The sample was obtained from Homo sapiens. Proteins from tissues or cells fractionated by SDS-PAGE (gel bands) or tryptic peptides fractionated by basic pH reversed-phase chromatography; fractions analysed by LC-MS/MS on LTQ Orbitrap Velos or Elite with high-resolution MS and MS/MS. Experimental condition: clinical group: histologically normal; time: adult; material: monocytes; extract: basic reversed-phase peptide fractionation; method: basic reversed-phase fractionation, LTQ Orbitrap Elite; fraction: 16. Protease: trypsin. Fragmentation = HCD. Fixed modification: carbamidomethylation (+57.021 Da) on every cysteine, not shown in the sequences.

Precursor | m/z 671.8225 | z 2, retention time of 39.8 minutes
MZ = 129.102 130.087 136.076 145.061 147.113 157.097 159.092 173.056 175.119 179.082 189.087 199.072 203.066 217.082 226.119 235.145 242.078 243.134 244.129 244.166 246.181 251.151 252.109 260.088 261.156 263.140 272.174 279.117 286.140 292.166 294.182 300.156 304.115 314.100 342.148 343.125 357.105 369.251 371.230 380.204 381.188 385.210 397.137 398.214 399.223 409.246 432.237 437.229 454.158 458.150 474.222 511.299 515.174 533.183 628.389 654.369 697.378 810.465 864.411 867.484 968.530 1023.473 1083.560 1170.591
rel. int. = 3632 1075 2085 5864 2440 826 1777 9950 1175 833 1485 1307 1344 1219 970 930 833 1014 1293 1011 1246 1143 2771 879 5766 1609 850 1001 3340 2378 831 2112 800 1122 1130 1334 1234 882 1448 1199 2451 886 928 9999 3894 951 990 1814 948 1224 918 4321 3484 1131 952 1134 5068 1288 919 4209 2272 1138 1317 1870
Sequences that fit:
#1 (carb)-ESDTGLWLHNK (99%)
Mods: carbamylation on the N-terminus | Theoretical neutral mass: 1341.6313 Da | Precursor error: -0.7 ppm | Backbone bonds with an ion: 10 of 10 | Protein match: Negative elongation factor A (NELFA, Q9H3P2) | Location: 6-16 | Neutral mass: 1341.630 Da | Order taken from the database: none
Annotated peaks:
| m/z | ion |
|---|---|
| 398.214 | y3 |
| 173.056 | b1 |
| 145.061 | a1 |
| 261.156 | y2 |
| 697.378 | y5 |
| 511.299 | y4 |
| 867.484 | y7 |
| 129.102 | y1-18 |
| 515.174 | b5-18 |
| 252.109 | int HN |
| 381.188 | y3-17 |
| 147.113 | y1 |
| 968.530 | y8 |
| 1170.591 | y10 |
| 437.229 | int WLH |
| 159.092 | Imm-W |
| 189.087 | int DT-28 |
| 203.066 | int SD |
| 1083.560 | y9 |
| 199.072 | int DT-18 |
| 244.129 | y2-17 |
| 810.465 | y6 |
| 357.105 | b3-18 |
| 458.150 | b4-18 |
| 217.082 | int DT |
| 380.204 | y3-18 |
| 251.151 | int LH |
| 533.183 | b5 |
| 130.087 | y1-17 |
| 260.088 | b2 |
| 242.078 | b2-18 |
| 304.115 | int SDT |